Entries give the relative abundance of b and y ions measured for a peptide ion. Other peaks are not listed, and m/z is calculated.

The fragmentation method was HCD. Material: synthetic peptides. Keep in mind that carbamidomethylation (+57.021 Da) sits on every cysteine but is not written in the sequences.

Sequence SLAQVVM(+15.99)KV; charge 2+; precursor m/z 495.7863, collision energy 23
118.086 18.7 = y(1)
201.123 71.9 = b(2)
246.181 17.2 = y(2)
272.160 17.3 = b(3)
393.217 18.4 = y(3)
395.728 29.1 = y(7)(2+)
400.219 12.9 = b(4)
437.247 15.5 = b(8)(2+)
452.270 4.2 = y(8)(2+)
492.285 37.6 = y(4)
499.287 11.9 = b(5)
591.353 40.0 = y(5)
598.356 6.8 = b(6)
719.412 28.6 = y(6)
745.391 8.4 = b(7)
790.449 100.0 = y(7)
873.486 14.8 = b(8)

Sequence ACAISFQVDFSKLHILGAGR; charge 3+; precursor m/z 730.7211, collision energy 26
175.119 7.8 = y(1)
232.075 41.0 = b(2)
303.112 53.1 = b(3)
360.199 6.8 = y(4)
416.196 11.3 = b(4)
473.283 10.0 = y(5)
503.228 5.0 = b(5)
586.367 7.2 = y(6)
599.856 7.8 = y(11)(2+)
657.370 11.1 = y(12)(2+)
706.904 14.0 = y(13)(2+)
723.426 5.3 = y(7)
770.933 13.9 = y(14)(2+)
844.468 32.9 = y(15)(2+)
887.984 100.0 = y(16)(2+)
944.526 37.2 = y(17)(2+)
980.044 52.7 = y(18)(2+)

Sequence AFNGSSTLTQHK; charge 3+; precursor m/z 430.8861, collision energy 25
147.113 10.4 = y(1)
219.113 36.1 = b(2)
257.143 1.2 = y(4)(2+)
284.172 22.3 = y(2)
313.685 3.0 = y(5)(2+)
333.156 2.4 = b(3)
364.208 5.2 = y(6)(2+)
407.725 12.7 = y(7)(2+)
412.230 6.4 = y(3)
451.241 17.2 = y(8)(2+)
479.751 50.9 = y(9)(2+)
513.278 44.8 = y(4)
536.773 100.0 = y(10)(2+)
610.307 15.1 = y(11)(2+)
626.362 24.6 = y(5)
727.410 25.4 = y(6)
814.442 36.9 = y(7)
901.474 14.1 = y(8)
958.495 13.6 = y(9)

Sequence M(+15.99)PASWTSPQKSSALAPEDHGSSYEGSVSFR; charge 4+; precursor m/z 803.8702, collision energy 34
175.119 22.8 = y(1)
245.095 58.5 = b(2)
316.133 32.6 = b(3)
322.187 5.7 = y(2)
403.165 13.7 = b(4)
409.219 14.6 = y(3)
508.288 5.9 = y(4)
589.244 4.9 = b(5)
595.320 3.9 = y(5)
609.285 2.2 = b(11)(2+)
652.341 43.8 = y(6)
656.799 41.6 = y(12)(2+)
690.292 4.1 = b(6)
714.313 29.5 = y(13)(2+)
737.682 6.7 = y(21)(3+)
777.324 13.3 = b(7)
778.834 5.9 = y(14)(2+)
780.368 4.0 = y(22)(3+)
780.380 4.0 = b(15)(2+)
781.384 27.5 = y(7)
812.719 11.4 = y(23)(3+)
827.361 100.0 = y(15)(2+)
841.730 3.0 = y(24)(3+)
854.380 6.6 = b(24)(3+)
862.879 41.0 = y(16)(2+)
875.412 6.9 = y(25)(3+)
919.421 19.2 = y(17)(2+)
937.439 5.4 = y(26)(3+)
944.447 21.0 = y(8)
954.940 9.7 = y(18)(2+)
966.449 10.0 = y(27)(3+)
998.456 19.2 = y(19)(2+)
1002.435 8.7 = b(9)
1022.479 4.4 = y(29)(3+)
1031.479 25.8 = y(9)
1041.972 26.2 = y(20)(2+)
1106.019 9.7 = y(21)(2+)
1118.511 25.2 = y(10)
1175.533 64.4 = y(11)
1218.575 4.7 = y(23)(2+)
1312.592 19.7 = y(12)
1427.619 6.8 = y(13)
1653.714 22.2 = y(15)
1724.751 5.8 = y(16)

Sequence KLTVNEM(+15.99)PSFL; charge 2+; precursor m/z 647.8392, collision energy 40
132.102 42.9 = y(1)
242.186 29.4 = b(2)
278.676 4.0 = b(5)(2+)
279.170 100.0 = y(2)
343.198 6.5 = b(6)(2+)
343.234 21.5 = b(3)
366.202 6.6 = y(3)
416.715 8.6 = b(7)(2+)
442.302 46.9 = b(4)
463.255 37.5 = y(4)
556.345 31.9 = b(5)
610.291 3.0 = y(5)
685.388 83.6 = b(6)
832.423 51.4 = b(7)
1016.508 5.6 = b(9)

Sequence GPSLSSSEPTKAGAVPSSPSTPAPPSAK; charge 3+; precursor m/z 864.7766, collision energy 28
147.113 2.8 = y(1)
155.081 4.7 = b(2)
242.114 10.5 = b(3)
355.198 3.8 = b(4)
402.235 3.3 = y(4)
442.230 5.2 = b(5)
476.759 12.1 = y(10)(2+)
499.287 41.8 = y(5)
520.275 8.1 = y(11)(2+)
600.299 3.3 = b(13)(2+)
612.317 77.9 = y(13)(2+)
635.817 16.4 = b(14)(2+)
661.851 3.3 = y(14)(2+)
667.377 35.2 = y(7)
685.352 15.8 = b(15)(2+)
745.336 10.8 = b(8)
768.425 5.5 = y(8)
820.910 4.5 = b(18)(2+)
842.389 4.0 = b(9)
855.457 6.7 = y(9)
924.497 8.9 = y(20)(2+)
943.437 4.3 = b(10)
952.510 45.8 = y(10)
1032.534 5.9 = y(22)(2+)
1039.542 13.5 = y(11)
1071.532 5.8 = b(11)
1076.050 11.8 = y(23)(2+)
1119.566 16.1 = y(24)(2+)
1126.574 17.1 = y(12)
1142.569 3.7 = b(12)
1223.608 100.0 = b(27)(2+)
1223.627 100.0 = y(13)
1270.627 15.7 = b(14)
1369.696 53.5 = b(15)

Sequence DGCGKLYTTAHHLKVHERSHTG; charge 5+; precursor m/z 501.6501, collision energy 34
173.056 36.4 = b(2)
177.087 49.5 = y(2)
259.605 2.8 = b(5)(2+)
314.146 3.5 = y(3)
333.086 20.3 = b(3)
343.664 2.1 = y(6)(2+)
388.548 3.0 = y(10)(3+)
390.108 7.8 = b(4)
401.178 1.6 = y(4)
412.194 32.8 = y(7)(2+)
434.234 31.8 = y(11)(3+)
461.728 15.3 = y(8)(2+)
479.920 53.5 = y(12)(3+)
503.599 31.2 = y(13)(3+)
518.203 12.0 = b(5)
525.776 27.6 = y(9)(2+)
528.265 3.3 = b(14)(3+)
537.282 78.9 = y(14)(3+)
557.279 24.0 = y(5)
561.287 3.0 = b(15)(3+)
570.964 100.0 = y(15)(3+)
582.318 40.7 = y(10)(2+)
625.319 44.6 = y(16)(3+)
631.287 66.5 = b(6)
650.847 69.6 = y(11)(2+)
663.013 20.1 = y(17)(3+)
686.322 26.9 = y(6)
719.377 28.9 = y(12)(2+)
754.895 17.4 = y(13)(2+)
794.350 4.7 = b(7)
805.419 18.2 = y(14)(2+)
823.381 16.7 = y(7)
855.943 19.8 = y(15)(2+)
922.449 12.5 = y(8)
937.474 7.0 = y(16)(2+)
1050.544 7.3 = y(9)
1163.628 3.4 = y(10)

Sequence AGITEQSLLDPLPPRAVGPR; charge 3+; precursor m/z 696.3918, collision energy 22
129.066 1.4 = b(2)
175.119 3.5 = y(1)
242.150 26.6 = b(3)
343.198 34.5 = b(4)
425.256 43.6 = y(8)(2+)
472.240 21.9 = b(5)
481.798 2.0 = y(9)(2+)
530.325 100.0 = y(10)(2+)
587.838 60.2 = y(11)(2+)
600.299 19.0 = b(6)
644.380 73.2 = y(12)(2+)
687.331 25.6 = b(7)
700.922 41.0 = y(13)(2+)
744.438 93.6 = y(14)(2+)
800.415 16.1 = b(8)
808.468 87.6 = y(15)(2+)
872.989 61.0 = y(16)(2+)
913.499 10.8 = b(9)
923.513 80.3 = y(17)(2+)
1028.526 9.1 = b(10)
1238.663 4.5 = b(12)

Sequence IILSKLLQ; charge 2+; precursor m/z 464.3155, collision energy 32
147.076 16.5 = y(1)
227.175 54.8 = b(2)
260.160 7.7 = y(2)
340.259 3.3 = b(3)
351.231 1.3 = y(6)(2+)
373.245 4.4 = y(3)
407.773 0.6 = y(7)(2+)
427.292 2.1 = b(4)
501.340 14.5 = y(4)
555.386 54.7 = b(5)
588.372 38.8 = y(5)
668.471 10.3 = b(6)
701.456 100.0 = y(6)
781.555 0.9 = b(7)
814.540 13.3 = y(7)

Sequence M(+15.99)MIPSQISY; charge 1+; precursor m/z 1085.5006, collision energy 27
182.081 0.6 = y(1)
269.113 1.5 = y(2)
279.083 18.0 = b(2)
382.197 0.4 = y(3)
392.167 32.2 = b(3)
489.220 1.6 = b(4)
510.256 2.7 = y(4)
576.252 2.2 = b(5)
597.288 1.0 = y(5)
694.341 100.0 = y(6)
704.311 24.9 = b(6)
807.425 16.9 = y(7)
817.395 29.9 = b(7)
904.427 7.5 = b(8)

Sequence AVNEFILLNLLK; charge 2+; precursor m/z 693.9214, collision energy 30
147.113 20.6 = y(1)
171.113 44.1 = b(2)
260.197 16.7 = y(2)
285.156 36.2 = b(3)
373.281 10.1 = y(3)
414.198 30.9 = b(4)
487.324 46.8 = y(4)
487.326 46.8 = y(8)(2+)
561.267 10.2 = b(5)
600.408 51.3 = y(5)
674.351 8.5 = b(6)
713.492 94.7 = y(6)
826.576 100.0 = y(7)
973.644 97.6 = y(8)
1102.687 32.1 = y(9)
1216.730 53.6 = y(10)

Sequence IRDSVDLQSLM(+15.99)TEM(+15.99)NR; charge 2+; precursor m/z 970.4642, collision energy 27
175.119 6.9 = y(1)
270.192 8.2 = b(2)
385.219 25.6 = b(3)
565.240 3.6 = y(4)
666.288 4.0 = y(5)
686.347 100.0 = b(6)
799.431 4.9 = b(7)
927.489 12.4 = b(8)
1127.605 9.1 = b(10)
1254.582 39.3 = y(10)
1504.731 4.8 = b(13)
1555.709 9.3 = y(13)

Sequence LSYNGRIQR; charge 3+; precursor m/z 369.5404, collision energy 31
175.119 13.9 = y(1)
201.123 2.9 = b(2)
286.685 0.3 = y(4)(2+)
303.178 3.4 = y(2)
315.196 3.2 = y(5)(2+)
346.180 0.2 = b(6)(2+)
372.217 7.5 = y(6)(2+)
416.262 5.1 = y(3)
453.749 33.8 = y(7)(2+)
466.751 0.1 = b(8)(2+)
497.265 100.0 = y(8)(2+)
629.384 0.5 = y(5)
691.352 1.4 = b(6)
743.427 0.9 = y(6)

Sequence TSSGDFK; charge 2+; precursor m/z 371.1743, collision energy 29
147.113 30.0 = y(1)
189.087 26.6 = b(2)
294.181 100.0 = y(2)
409.208 8.4 = y(3)
448.167 0.6 = b(5)
466.230 16.3 = y(4)
553.262 67.7 = y(5)
640.294 47.8 = y(6)